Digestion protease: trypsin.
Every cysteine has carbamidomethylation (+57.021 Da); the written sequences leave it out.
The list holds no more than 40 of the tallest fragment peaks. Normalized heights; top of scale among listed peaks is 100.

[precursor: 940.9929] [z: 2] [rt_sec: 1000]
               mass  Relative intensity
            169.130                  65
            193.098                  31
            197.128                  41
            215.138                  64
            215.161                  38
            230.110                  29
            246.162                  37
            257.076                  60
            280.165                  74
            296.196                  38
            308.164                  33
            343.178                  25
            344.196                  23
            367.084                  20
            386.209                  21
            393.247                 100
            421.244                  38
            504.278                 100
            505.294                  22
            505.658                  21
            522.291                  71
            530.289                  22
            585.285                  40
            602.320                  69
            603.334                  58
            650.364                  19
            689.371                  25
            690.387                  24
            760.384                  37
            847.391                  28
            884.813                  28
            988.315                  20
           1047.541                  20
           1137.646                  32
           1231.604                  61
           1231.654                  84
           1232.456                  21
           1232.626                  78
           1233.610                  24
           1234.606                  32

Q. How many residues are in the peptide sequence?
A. Peptide length = 19 residues.

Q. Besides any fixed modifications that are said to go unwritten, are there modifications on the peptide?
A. Yes, the following: cyclisation to pyroglutamate on the N-terminus.

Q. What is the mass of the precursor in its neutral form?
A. That works out to 1879.971 Da: (m/z − 1.00728) × 2.

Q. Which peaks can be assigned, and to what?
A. 246.162 -> y2, 602.320 -> y6, 689.371 -> y7, 760.384 -> y8, 1047.541 -> y11, 1231.604 -> y13, 308.164 -> b3, 421.244 -> b4, 522.291 -> b5, 650.364 -> b6, 585.285 -> y6-NH3, 504.278 -> b5-H2O, 280.165 -> a3, 393.247 -> a4, 1232.626 -> y13 iso1, 1233.610 -> y13 iso2, 1234.606 -> y13 iso3

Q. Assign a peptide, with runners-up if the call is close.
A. [Gln->pyro-Glu]-QPVLTQPSSLSASPGTTAR
Confidence: confident

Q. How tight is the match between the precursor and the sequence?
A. +3.9 ppm, based on a calculated m/z of 940.9893.

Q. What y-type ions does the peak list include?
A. y2, y6, y7, y8, y11 and y13.

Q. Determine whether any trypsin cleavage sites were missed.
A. Count: 0.